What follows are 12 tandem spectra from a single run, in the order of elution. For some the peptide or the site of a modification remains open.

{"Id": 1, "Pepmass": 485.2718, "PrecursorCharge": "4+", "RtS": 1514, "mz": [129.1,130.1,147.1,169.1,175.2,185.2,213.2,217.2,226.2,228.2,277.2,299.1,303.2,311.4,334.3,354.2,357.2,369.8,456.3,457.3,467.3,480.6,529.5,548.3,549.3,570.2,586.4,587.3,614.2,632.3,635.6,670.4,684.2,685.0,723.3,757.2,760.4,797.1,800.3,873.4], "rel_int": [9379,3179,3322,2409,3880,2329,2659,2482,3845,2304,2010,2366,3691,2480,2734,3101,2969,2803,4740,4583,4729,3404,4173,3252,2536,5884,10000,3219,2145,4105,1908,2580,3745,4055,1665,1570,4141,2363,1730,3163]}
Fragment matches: none made
Possible identities: no confident match

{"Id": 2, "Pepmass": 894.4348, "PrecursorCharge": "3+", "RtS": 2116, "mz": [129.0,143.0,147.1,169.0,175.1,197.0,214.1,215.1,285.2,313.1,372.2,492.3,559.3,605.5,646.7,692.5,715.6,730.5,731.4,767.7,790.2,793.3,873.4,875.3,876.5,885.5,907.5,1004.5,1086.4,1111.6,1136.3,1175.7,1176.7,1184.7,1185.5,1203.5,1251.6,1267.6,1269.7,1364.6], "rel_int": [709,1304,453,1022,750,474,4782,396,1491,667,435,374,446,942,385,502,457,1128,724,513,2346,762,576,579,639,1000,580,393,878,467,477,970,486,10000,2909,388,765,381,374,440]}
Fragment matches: 129.0: y1-H2O, 143.0: b2, 147.1: y1, 214.1: b3, 285.2: a4, 313.1: b4, 492.3: y4, 715.6: b13^2, 730.5: b20^3, 790.2: y20^3 or y7-H2O, 885.5: a9, 1136.3: y19^2, 1175.7: y20-H2O^2, 1184.7: y20^2, 1251.6: y11, 1267.6: b23^2, 1269.7: y22^2, 1364.6: y12
Possible identities:
1. AAAVPVEFKEHHLSEVQNMASEEK as its M+1 isotope	medium, 80%

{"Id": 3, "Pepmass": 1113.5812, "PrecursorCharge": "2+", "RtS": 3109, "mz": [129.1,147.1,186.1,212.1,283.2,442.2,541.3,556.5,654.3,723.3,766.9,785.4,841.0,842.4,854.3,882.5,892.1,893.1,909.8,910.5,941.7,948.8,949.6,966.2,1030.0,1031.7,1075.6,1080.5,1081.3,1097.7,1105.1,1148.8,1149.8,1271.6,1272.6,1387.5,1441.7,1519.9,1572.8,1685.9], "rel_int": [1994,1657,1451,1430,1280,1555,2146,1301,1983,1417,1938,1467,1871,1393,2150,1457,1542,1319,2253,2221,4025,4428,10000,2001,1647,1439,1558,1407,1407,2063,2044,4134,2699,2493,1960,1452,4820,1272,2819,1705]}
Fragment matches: 129.1: y1-H2O, 147.1: y1, 442.2: b4, 541.3: b5, 556.5: y5, 654.3: b6, 785.4: b7, 842.4: b8, 941.7: y18^2, 1080.5: y10-NH3, 1097.7: y10, 1271.6: y12, 1272.6: y12 13C, 1441.7: y14, 1572.8: y15, 1685.9: y16
Possible identities:
1. TENPVIMGLSSQN[+0.9840]GQLRGPVK	fairly high, 90%
2. TENPVIMGLSSQ[+0.9840]NGQLRGPVK	very low, 5%
Mods: deamidation on N13; Taxon: Mus musculus

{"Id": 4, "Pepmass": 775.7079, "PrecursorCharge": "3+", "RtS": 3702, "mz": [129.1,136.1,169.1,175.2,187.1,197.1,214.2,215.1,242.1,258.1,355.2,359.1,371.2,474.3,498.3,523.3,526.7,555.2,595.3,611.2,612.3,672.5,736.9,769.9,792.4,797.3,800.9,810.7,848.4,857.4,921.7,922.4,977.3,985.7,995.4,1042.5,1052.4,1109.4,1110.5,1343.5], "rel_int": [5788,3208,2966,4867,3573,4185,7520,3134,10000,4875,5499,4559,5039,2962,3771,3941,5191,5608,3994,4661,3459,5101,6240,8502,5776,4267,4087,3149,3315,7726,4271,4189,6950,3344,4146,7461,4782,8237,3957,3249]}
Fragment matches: 169.1: b3-H2O^2, 175.2: y1, 214.2: a2, 242.1: b2, 355.2: b3, 359.1: y3, 474.3: y4, 498.3: y9^2, 526.7: y10^2, 555.2: y11^2, 595.3: b5-NH3, 611.2: y5, 672.5: y13^2, 736.9: y14^2, 769.9: precursor-H2O^3, 797.3: y7, 800.9: y15^2, 857.4: y16^2, 921.7: y17^2, 985.7: y18^2, 995.4: y9, 1042.5: y19^2, 1052.4: y10, 1109.4: y11, 1110.5: y11 13C, 1343.5: y13
Possible identities:
1. QLLQELQESFGGPTGEHN[+0.9840]SPR	high, 98%
Mods: deamidation on N18

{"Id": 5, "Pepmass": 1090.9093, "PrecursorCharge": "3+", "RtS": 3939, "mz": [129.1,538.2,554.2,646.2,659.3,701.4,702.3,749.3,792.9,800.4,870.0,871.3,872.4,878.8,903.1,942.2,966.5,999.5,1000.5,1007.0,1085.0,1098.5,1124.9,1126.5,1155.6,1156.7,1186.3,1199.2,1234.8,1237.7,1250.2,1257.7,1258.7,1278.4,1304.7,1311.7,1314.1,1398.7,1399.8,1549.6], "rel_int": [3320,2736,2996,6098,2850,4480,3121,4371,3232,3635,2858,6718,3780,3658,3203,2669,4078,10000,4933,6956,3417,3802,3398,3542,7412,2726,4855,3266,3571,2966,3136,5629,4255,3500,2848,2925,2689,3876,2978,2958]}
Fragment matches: 701.4: y7, 749.3: b6, 871.3: y9, 872.4: y9 13C, 999.5: y11, 1000.5: y11 13C, 1007.0: y23^2, 1098.5: y12, 1155.6: y13, 1156.7: y13 13C, 1237.7: y14-NH3, 1257.7: b12, 1258.7: b12 13C, 1304.7: b29-H2O^2, 1311.7: y15, 1314.1: b29^2, 1398.7: y16, 1399.8: y16 13C
Possible identities:
1. KDKYTLPGGLLAPGGNSMASGVGVGAGLGGGLNQR as its M+1 isotope	low, 50%
2. KDKYTLPGGLLAPGGNSMASGVGVGAGLGAGVNQR as its M+1 isotope	low, 40%

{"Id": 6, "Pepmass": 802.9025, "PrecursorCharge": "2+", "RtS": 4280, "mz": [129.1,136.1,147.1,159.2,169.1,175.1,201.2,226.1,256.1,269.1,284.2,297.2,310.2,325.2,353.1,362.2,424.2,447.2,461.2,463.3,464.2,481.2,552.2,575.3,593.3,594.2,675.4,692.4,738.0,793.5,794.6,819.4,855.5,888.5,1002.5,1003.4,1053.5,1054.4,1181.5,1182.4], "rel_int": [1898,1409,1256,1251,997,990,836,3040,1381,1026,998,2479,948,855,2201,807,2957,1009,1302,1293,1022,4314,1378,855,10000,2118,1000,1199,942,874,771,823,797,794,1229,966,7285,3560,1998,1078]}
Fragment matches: 129.1: y1-H2O, 136.1: Imm-Y, 147.1: y1, 256.1: b2, 310.2: y2, 325.2: a3, 353.1: b3, 424.2: b4, 463.3: b5-H2O, 481.2: b5, 552.2: b6, 575.3: y5-H2O, 593.3: y5, 594.2: y5 13C, 675.4: y13^2, 692.4: y6, 855.5: y7, 1053.5: y9, 1054.4: y9 13C, 1181.5: y11, 1182.4: y11 13C
Possible identities:
1. [+27.9949]-INPAGAPTYVPGEYK	fairly high, 90%
Mods: formylation on the N-terminus

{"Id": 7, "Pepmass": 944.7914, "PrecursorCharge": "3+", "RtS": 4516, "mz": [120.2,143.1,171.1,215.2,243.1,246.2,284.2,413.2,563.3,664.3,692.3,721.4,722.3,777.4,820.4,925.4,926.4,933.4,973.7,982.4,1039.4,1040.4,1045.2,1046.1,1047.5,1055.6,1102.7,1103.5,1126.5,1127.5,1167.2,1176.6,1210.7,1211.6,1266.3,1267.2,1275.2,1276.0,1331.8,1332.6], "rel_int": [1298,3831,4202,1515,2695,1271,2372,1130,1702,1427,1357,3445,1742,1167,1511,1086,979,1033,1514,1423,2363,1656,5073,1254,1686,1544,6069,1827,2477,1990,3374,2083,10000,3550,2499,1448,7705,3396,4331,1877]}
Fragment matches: 143.1: a2, 171.1: b2, 246.2: y2, 284.2: b3, 413.2: b4, 563.3: y5, 692.3: y6, 820.4: y7, 933.4: y8, 1045.2: y18^2, 1047.5: y9, 1102.7: y19^2, 1126.5: b20-H2O^2, 1167.2: y20^2, 1176.6: y10, 1210.7: y21^2, 1266.3: y22-H2O^2, 1275.2: y22^2, 1331.8: y23^2
Possible identities:
1. AVIESEN[+0.9840]SAERDQLLENLQEGMEVK	medium, 80%
2. AVIESENSAERDQ[+0.9840]LLENLQEGMEVK	very low, 15%

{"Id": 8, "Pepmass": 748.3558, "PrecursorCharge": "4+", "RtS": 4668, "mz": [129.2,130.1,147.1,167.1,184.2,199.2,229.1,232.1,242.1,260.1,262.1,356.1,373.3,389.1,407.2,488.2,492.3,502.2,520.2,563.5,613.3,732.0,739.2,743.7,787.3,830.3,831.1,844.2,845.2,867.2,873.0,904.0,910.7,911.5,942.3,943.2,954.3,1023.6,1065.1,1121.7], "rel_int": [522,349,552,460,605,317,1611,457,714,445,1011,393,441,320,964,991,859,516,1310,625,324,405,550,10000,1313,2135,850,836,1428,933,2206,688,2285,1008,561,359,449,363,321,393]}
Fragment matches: 129.2: y1-H2O, 147.1: y1, 232.1: a2, 242.1: b2-H2O, 260.1: b2, 262.1: y2, 356.1: b3-NH3, 488.2: y4, 563.5: y14^3, 613.3: b5-NH3, 830.3: y21^3, 844.2: y14^2, 873.0: y22^3, 910.7: y23^3, 954.3: y24^3
Possible identities:
1. QMLQEMGREPTPEELAERMLMPEDK as its M+2 isotope	high, 98%
Mods: none

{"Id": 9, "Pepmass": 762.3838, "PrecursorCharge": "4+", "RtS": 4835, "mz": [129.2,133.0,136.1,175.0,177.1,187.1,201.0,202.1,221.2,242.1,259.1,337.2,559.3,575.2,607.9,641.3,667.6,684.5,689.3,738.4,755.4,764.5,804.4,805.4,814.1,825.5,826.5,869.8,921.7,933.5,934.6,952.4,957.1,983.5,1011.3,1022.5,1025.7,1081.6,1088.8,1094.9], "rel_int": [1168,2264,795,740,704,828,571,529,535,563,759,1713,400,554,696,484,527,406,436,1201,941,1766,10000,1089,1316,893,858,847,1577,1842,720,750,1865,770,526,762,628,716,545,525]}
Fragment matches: 129.2: y1-H2O, 136.1: Imm-Y, 187.1: y2-NH3, 559.3: b5, 575.2: y5, 641.3: b6-NH3, 738.4: y6, 869.8: b16^2, 921.7: y16-H2O^2, 933.5: b17^2, 952.4: y8, 1081.6: y9, 1094.9: y19^2
Possible identities:
1. GNYHSVSITINATHIEQVETLYEELGK as its M+1 isotope	low, 55%
2. GNYHSVSITIN[+0.9840]ATHIEQVETLYEELGK	very low, 20%
3. GN[+0.9840]YHSVSITINATHIEQVETLYEELGK	very low, 10%

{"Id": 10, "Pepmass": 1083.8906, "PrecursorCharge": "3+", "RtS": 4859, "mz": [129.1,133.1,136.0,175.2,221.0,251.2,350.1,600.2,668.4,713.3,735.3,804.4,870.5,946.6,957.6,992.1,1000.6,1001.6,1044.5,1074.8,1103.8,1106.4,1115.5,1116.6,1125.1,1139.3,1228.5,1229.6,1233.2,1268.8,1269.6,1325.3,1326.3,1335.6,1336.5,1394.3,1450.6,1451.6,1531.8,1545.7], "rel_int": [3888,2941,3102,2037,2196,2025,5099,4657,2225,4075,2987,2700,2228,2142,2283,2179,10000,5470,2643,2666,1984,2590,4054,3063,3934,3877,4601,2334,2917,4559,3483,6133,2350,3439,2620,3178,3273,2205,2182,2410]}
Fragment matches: 129.1: y1-H2O, 136.0: Imm-Y, 221.0: b2, 350.1: b3, 600.2: b5, 668.4: y12^2 or y18-H2O^3, 713.3: b6, 735.3: b13^2, 804.4: y7, 957.6: b17^2, 1000.6: y9, 1001.6: y9 13C, 1044.5: b9, 1115.5: y10 or b10, 1125.1: b20^2, 1228.5: b11, 1229.6: b11 13C, 1268.8: y23^2, 1325.3: y24^2, 1335.6: y12, 1336.5: y12 13C, 1450.6: y13, 1451.6: y13 13C
Possible identities:
1. GYEIHISDEALKLLSEN[+0.9840]GYDPVYGARPLK as its M+1 isotope	fairly high, 90%
Mods: deamidation on N17

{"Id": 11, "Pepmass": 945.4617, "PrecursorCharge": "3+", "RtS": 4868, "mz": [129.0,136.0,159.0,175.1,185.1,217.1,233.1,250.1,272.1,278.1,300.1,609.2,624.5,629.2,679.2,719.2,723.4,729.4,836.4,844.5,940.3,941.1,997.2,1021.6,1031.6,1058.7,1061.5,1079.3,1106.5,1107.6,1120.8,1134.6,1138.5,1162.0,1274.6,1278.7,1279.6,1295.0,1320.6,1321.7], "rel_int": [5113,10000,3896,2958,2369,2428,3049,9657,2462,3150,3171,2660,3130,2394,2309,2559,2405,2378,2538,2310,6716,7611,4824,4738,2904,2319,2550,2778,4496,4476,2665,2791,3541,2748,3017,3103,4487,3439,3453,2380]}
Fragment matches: 129.0: y1-H2O, 136.0: Imm-Y, 159.0: Imm-W, 250.1: a2, 278.1: b2, 609.2: y5, 723.4: y6, 836.4: y7, 940.3: y16^2, 997.2: y17^2, 1021.6: y9, 1134.6: y10, 1278.7: y22^2, 1320.6: y11, 1321.7: y11 13C
Possible identities:
1. NYPDSTYLPNANYWLGQLNYNKGK as its M+1 isotope	fairly high, 85%
Mods: none

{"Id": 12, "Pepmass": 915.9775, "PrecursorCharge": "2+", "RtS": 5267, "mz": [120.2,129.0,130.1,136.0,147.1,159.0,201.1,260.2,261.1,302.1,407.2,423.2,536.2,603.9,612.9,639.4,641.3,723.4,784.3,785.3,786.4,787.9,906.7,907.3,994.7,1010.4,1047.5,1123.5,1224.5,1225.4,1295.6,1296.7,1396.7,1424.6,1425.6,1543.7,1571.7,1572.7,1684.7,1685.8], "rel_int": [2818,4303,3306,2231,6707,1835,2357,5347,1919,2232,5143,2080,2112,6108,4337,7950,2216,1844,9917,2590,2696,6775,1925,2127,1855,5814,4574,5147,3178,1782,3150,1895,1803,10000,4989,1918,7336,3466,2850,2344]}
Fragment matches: 120.2: Imm-F, 129.0: y1-H2O, 147.1: y1, 260.2: y2, 407.2: y3, 536.2: y4, 612.9: b10^2, 723.4: y12^2, 784.3: b6, 785.3: b6 13C, 786.4: b13^2, 787.9: y13^2, 906.7: precursor-H2O^2, 1010.4: b8, 1047.5: y9, 1123.5: b9, 1224.5: b10, 1225.4: b10 13C, 1295.6: b11, 1296.7: b11 13C, 1396.7: a12, 1424.6: b12, 1425.6: b12 13C, 1543.7: a13, 1571.7: b13, 1572.7: b13 13C, 1684.7: b14
Possible identities:
1. [+27.9949]-VEERELPELTAEFIK	low, 45%

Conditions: The protease used was trypsin. The measurements used Orbitrap Fusion as the mass spectrometer and HCD for fragmentation. The fragment scans are low resolution (about ±0.5 m/z).